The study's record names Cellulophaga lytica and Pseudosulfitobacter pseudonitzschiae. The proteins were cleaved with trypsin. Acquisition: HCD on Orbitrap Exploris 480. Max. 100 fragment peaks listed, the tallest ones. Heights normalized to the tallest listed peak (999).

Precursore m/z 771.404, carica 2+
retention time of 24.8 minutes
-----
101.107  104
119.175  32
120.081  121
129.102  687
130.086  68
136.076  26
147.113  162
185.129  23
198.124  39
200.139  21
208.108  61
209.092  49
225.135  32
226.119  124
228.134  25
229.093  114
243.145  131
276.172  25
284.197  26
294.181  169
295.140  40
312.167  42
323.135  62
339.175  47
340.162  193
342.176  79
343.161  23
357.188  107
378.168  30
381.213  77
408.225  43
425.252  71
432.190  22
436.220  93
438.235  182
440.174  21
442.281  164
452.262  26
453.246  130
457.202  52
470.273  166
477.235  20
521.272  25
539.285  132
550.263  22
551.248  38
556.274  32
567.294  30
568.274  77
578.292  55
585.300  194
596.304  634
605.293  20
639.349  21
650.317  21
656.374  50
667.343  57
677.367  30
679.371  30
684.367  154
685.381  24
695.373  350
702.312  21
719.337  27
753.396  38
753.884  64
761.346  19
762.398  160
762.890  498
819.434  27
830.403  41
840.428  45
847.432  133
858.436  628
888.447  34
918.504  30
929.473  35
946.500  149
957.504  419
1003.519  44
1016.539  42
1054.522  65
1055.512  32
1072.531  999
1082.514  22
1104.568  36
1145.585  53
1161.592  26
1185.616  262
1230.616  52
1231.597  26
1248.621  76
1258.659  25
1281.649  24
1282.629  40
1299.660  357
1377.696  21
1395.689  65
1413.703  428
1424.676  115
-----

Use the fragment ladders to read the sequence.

For precursor m/z 771.404 and charge 2+: neutral mass 1540.793 Da.

y ladder as read from the C-terminus, with water plus a proton (19.018) as the base:
y1 147.113: +128.095 = K
y2 294.181: +147.068 = F
y3 381.213: +87.032 = S
y4 438.235: +57.022 = G
y5 539.285: +101.050 = T
y6 596.304: +57.019 = G
y7 695.373: +99.069 = V
y8 858.436: +163.063 = Y
y9 957.504: +99.068 = V
y10 1072.531: +115.027 = D
y11 1185.616: +113.085 = L/I
y12 1299.660: +114.044 = N
y13 1413.703: +114.043 = N
What remains between the final y ion and the whole peptide (MH+)? 128.10 = K

Stepping through the b ions from the N-terminus, beginning from a proton (1.007):
b2 243.145: +242.138 = a gap that may be E + L/I, or K + N (this step gives no order)
b3 357.188: +114.043 = N
b4 470.273: +113.085 = L/I
b5 585.300: +115.027 = D
b6 684.367: +99.067 = V
b7 847.432: +163.065 = Y
b8 946.500: +99.068 = V
b9 1003.519: +57.019 = G
b10 1104.568: +101.049 = T
b11 1161.592: +57.024 = G
b12 1248.621: +87.029 = S
b13 1395.689: +147.068 = F
Gap between the last b ion and the whole peptide (MH+, less water): 128.10 = K

Peptide: KNNIDVYVGTGSFK | calculated mass: 1540.789 Da. The steps do not tell L from I, so the letters chosen there are not shown by the ladders.

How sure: near certain, 99%
Peak assignments:
m/z 101.107: a1
m/z 120.081: imm(F)
m/z 129.102: y1-H2O
m/z 130.086: y1-NH3
m/z 136.076: imm(Y)
m/z 147.113: y1
m/z 200.139: int. NI-CO
m/z 225.135: b2-H2O
m/z 226.119: b2-NH3
m/z 228.134: int. NI
m/z 229.093: int. NN
m/z 243.145: b2
m/z 276.172: y2-H2O
m/z 294.181: y2
m/z 339.175: b3-H2O
m/z 340.162: b3-NH3
m/z 342.176: int. NNI
m/z 343.161: int. NID
m/z 357.188: b3
m/z 378.168: int. DVY
m/z 381.213: y3
m/z 438.235: y4
m/z 452.262: b4-H2O
m/z 453.246: b4-NH3
m/z 457.202: int. NNID
m/z 470.273: b4
m/z 477.235: int. DVYV
m/z 521.272: y5-H2O
m/z 539.285: y5
m/z 567.294: b5-H2O
m/z 568.274: b5-NH3
m/z 578.292: y6-H2O
m/z 585.300: b5
m/z 596.304: y6
m/z 656.374: a6
m/z 667.343: b6-NH3
m/z 677.367: y7-H2O
m/z 684.367: b6
m/z 695.373: y7
m/z 762.398: parent-H2O^2
m/z 762.890: parent-NH3^2
m/z 819.434: a7
m/z 830.403: b7-NH3
m/z 840.428: y8-H2O
m/z 847.432: b7
m/z 858.436: y8
m/z 918.504: a8
m/z 929.473: b8-NH3
m/z 946.500: b8
m/z 957.504: y9
m/z 1003.519: b9
m/z 1054.522: y10-H2O
m/z 1055.512: y10-NH3
m/z 1072.531: y10
m/z 1104.568: b10
m/z 1161.592: b11
m/z 1185.616: y11
m/z 1230.616: b12-H2O
m/z 1231.597: b12-NH3
m/z 1248.621: b12
m/z 1281.649: y12-H2O
m/z 1282.629: y12-NH3
m/z 1299.660: y12
m/z 1395.689: b13
m/z 1413.703: y13
Probably mixed in: IAVIEKDNIELER, 2+, precursor 771.43. Ions: b2 185.129, b3 284.197, y7 888.447, y8 1016.539, y9 1145.585, y10 1258.659